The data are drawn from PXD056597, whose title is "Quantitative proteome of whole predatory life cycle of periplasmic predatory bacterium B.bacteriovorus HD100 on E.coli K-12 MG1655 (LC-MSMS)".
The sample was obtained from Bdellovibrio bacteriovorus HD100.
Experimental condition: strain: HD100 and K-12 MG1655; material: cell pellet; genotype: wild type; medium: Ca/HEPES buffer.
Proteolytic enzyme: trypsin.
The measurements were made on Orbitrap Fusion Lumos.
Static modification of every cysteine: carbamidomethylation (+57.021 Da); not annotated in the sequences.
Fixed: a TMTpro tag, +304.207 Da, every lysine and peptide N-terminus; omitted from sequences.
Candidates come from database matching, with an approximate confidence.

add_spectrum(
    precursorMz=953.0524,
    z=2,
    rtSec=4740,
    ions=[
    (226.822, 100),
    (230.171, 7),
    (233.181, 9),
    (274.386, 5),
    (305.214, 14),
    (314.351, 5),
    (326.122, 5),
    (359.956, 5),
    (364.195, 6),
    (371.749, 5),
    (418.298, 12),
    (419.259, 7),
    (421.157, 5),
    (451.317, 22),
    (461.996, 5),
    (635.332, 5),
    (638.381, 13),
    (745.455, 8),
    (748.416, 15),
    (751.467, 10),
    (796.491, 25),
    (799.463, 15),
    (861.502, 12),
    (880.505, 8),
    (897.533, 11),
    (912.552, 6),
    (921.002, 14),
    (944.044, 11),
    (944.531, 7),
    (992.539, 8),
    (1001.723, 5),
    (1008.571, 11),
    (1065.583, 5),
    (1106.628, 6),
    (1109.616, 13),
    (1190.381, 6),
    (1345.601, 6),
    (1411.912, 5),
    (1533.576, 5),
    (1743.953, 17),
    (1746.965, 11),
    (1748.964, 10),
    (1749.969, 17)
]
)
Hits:
  LGYLEQTPTFK (99%)
Formula: C77[13C]14H143N15[15N]4O24
Calculated monoisotopic mass: 1904.0904 Da
Bonds covered: 7 of 10
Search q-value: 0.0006
Protein: ABC transporter ATP-binding protein (Bd0995, Q6MP69)
Organism: Bdellovibrio bacteriovorus
Measured neutral mass: 1904.090 Da
Order not shown by the fragments: G2-Y3, P8-F10
Annotation:
mz,ion
451.32,y1
796.49,y4
897.53,y5
418.30,b1
638.38,b3
751.47,b4
880.51,b5
1008.57,b6
1109.62,b7
944.04,prec-H2O++
944.53,prec-NH3++
305.21,cleaved tag